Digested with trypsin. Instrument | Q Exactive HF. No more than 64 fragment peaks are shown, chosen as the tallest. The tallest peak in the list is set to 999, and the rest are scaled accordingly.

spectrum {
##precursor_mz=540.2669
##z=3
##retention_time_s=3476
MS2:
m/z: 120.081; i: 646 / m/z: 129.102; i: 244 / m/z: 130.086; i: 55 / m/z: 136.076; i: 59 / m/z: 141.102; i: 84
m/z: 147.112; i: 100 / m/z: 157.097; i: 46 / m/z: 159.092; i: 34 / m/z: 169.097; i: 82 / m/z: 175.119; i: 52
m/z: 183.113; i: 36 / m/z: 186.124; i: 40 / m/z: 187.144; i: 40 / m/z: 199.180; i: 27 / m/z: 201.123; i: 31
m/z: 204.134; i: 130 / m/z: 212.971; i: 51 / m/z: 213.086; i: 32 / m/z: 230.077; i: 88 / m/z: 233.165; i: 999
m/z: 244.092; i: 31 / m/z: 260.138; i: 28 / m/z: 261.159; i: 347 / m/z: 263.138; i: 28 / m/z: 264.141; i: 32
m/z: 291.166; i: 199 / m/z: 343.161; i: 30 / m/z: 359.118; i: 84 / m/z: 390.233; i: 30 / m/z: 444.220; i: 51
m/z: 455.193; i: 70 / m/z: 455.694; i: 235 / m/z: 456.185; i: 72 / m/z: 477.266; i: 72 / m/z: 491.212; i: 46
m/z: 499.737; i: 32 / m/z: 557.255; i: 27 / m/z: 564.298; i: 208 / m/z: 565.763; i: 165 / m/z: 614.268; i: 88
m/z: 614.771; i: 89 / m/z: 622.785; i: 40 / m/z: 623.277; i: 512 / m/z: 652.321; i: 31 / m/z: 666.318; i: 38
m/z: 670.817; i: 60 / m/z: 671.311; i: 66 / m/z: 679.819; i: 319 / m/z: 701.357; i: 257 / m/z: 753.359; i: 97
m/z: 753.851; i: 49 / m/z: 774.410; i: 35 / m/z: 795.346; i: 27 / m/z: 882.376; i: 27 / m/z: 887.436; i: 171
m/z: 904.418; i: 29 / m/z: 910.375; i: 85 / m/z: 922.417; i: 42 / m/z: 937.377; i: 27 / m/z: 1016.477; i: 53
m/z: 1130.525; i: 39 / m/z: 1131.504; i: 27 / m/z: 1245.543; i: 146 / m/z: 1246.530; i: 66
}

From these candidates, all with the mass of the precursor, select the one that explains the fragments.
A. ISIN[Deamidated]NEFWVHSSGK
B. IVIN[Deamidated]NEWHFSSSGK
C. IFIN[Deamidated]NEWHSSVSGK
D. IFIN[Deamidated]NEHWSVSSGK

The answer is C. Matched b and y ions: 5 for A, 4 for B, 17 for C and 15 for D.

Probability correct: 90%
Other candidates: IFINN[Deamidated]EWHSSVSGK 10%
Marked peaks for the first candidate: imm. F (120.081) | y1-H2O (129.102) | y1-NH3 (130.086) | y1 (147.112) | imm. W (159.092) | y2-H2O (186.124) | y2 (204.134) | int N[Deamidated]N (230.077) | a2 (233.165) | int NE (244.092) | b2 (261.159) | y3 (291.166) | int IN[Deamidated]N (343.161) | int N[Deamidated]NE (359.118) | y4 (390.233) | y8^2 (444.220) | y5 (477.266) | y9-H2O^2 (499.737) | y10-NH3^2 (557.255) | y6 (564.298) | y10^2 (565.763) | y11-H2O^2 (614.268) | y11-H2O^2 isotope (614.771) | y11^2 (623.277) | y12-H2O^2 (670.817) | y12-NH3^2 (671.311) | y12^2 (679.819) | y7 (701.357) | y13^2 (753.359) | y8 (887.436) | y9 (1016.477) | y10 (1130.525) | y11 (1245.543)